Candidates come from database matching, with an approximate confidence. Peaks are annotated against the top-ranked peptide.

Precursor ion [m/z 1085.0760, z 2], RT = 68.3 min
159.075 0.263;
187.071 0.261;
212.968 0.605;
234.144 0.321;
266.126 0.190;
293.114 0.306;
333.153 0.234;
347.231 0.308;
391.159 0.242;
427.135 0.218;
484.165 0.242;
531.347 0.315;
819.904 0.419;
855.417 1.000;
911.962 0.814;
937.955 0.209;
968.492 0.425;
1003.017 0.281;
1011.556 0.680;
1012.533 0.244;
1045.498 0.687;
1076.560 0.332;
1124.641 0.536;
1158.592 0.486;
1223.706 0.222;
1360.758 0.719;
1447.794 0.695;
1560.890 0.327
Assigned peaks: y2 +SK (234.144) | y3 +L (347.231) | y5 +AL (531.347) | y9 (1011.556) | y10 +I (1124.641) | y11 +V (1223.706) | y12 +H (1360.758) | y13 +S (1447.794) | y14 +L (1560.890) | b3 +FEN (391.159) | b9 (1045.498) | b10 +I (1158.592) | b14²⁺ (819.904) | b15²⁺ +A (855.417) | b16²⁺ +L (911.962) | b17²⁺ +L (968.492) | b18-H2O²⁺ (1003.017) | prec-NH3²⁺ (1076.560) | internal-QH (266.126) | internal-NAF (333.153)
Plausible peptides:
- FENAFLSHVISQHQALLSK [almost certain, 99%]
Monoisotopic mass: 2168.1378 Da
Share of listed intensity explained: 80%
Cleavages seen: 11 of 18
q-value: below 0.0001
Order not shown by the fragments: F1-N3, A4-F5, S11-Q14, S18-K19

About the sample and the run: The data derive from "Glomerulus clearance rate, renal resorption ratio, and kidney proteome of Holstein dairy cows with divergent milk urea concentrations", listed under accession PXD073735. Derived from Bos taurus. Experimental condition: strain: German Holstein; material: kidney cortex and medulla; medium: total mixed ration, 15% crude protein. Protease for the digest: trypsin. Measurements were performed with Q Exactive HF as the instrument.